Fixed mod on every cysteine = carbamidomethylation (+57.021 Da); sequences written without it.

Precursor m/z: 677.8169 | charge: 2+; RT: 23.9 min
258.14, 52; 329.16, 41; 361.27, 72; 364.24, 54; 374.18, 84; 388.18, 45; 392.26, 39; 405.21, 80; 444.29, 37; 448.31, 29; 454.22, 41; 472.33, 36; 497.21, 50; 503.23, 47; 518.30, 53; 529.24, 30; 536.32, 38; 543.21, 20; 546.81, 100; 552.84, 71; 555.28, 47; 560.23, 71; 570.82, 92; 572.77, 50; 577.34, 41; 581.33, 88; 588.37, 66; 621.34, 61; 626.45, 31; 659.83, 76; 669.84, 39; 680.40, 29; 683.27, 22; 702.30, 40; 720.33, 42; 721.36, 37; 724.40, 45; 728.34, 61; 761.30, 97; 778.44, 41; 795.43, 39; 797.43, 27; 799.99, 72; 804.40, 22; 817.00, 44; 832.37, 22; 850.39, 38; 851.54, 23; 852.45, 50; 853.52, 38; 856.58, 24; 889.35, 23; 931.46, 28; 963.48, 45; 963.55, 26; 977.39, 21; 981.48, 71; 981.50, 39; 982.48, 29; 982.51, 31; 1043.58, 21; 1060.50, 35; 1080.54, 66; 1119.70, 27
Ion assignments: 361.27 (y3 +KTL), 448.31 (y4 +S), 577.34 (y5 +E), 724.40 (y6 +F), 795.43 (y7 +A), 852.45 (y8 +G), 981.48 (y9 +E), 1080.54 (y10 +V), 374.18 (b3 +CNV), 503.23 (b4 +E), 560.23 (b5 +G), 963.55 (y9-H2O), 543.21 (b5-NH3), 889.35 (b8-H2O), 977.39 (b9-NH3)
Interpretation: CNVEGAFESKTL
Estimated confidence: 0.99
Mods: only the fixed ones; Formula: C57H91N15O21S; Error: -3.1 ppm; Cleavages seen: 8 of 11

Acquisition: The sample material stems from Homo sapiens. Conditions of this sample: material: neural retina; clinical group: healthy (no visual impairment). Digestion protease: chymotrypsin. Recorded on timsTOF Pro 2. The fragment scans are low resolution (about ±0.5 m/z).